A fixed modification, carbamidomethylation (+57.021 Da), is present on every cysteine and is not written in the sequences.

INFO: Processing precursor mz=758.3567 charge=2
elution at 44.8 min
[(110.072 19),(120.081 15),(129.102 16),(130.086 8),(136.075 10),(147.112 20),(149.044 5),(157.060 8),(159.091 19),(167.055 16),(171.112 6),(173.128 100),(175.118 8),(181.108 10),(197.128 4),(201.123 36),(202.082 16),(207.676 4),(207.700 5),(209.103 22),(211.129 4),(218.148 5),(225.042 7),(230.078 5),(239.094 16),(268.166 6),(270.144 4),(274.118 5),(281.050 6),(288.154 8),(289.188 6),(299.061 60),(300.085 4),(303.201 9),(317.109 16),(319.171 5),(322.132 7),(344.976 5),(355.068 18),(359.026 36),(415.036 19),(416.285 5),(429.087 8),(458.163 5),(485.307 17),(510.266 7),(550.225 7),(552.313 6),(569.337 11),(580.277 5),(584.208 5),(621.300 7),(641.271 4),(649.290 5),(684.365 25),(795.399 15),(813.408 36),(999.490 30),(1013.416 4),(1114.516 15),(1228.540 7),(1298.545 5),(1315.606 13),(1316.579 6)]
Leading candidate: SLSNDWEDH(+15.99)LGVK (0.90)
Modifications: oxidation on H9; Elemental formula: C65H98N18O24; Theoretical neutral mass: 1514.7001 Da; Precursor mass error: -0.9 ppm; Intensity explained: 52%; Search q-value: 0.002; Precursor neutral mass: 1514.699 Da; Residues the ladder does not order: S1-L2, G11-V12
Ion assignments:
[(110.072 19) (H immonium),(120.081 15) (unassigned),(129.102 16) (y1-H2O),(130.086 8) (y1-NH3),(136.075 10) (unassigned),(147.112 20) (y1),(149.044 5) (unassigned),(157.060 8) (unassigned),(159.091 19) (W immonium),(167.055 16) (unassigned),(171.112 6) (int. LG),(173.128 100) (a2),(175.118 8) (unassigned),(181.108 10) (unassigned),(197.128 4) (unassigned),(201.123 36) (b2),(202.082 16) (int. SN),(207.676 4) (unassigned),(207.700 5) (unassigned),(209.103 22) (unassigned),(211.129 4) (unassigned),(218.148 5) (unassigned),(225.042 7) (unassigned),(230.078 5) (int. ND),(239.094 16) (unassigned),(268.166 6) (unassigned),(270.144 4) (b3-H2O),(274.118 5) (unassigned),(281.050 6) (unassigned),(288.154 8) (b3),(289.188 6) (unassigned),(299.061 60) (unassigned),(300.085 4) (unassigned),(303.201 9) (y3),(317.109 16) (int. SND),(319.171 5) (unassigned),(322.132 7) (unassigned),(344.976 5) (unassigned),(355.068 18) (unassigned),(359.026 36) (unassigned),(415.036 19) (unassigned),(416.285 5) (y4),(429.087 8) (unassigned),(458.163 5) (unassigned),(485.307 17) (unassigned),(510.266 7) (unassigned),(550.225 7) (unassigned),(552.313 6) (y5-NH3),(569.337 11) (y5),(580.277 5) (unassigned),(584.208 5) (int. WEDH(+15.99)),(621.300 7) (unassigned),(641.271 4) (unassigned),(649.290 5) (y11-H2O++),(684.365 25) (y6),(795.399 15) (y7-H2O),(813.408 36) (y7),(999.490 30) (y8),(1013.416 4) (unassigned),(1114.516 15) (y9),(1228.540 7) (unassigned),(1298.545 5) (unassigned),(1315.606 13) (unassigned),(1316.579 6) (unassigned)]

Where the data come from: Enzyme used for proteolysis: trypsin. Fragmentation: HCD; instrument: Q Exactive.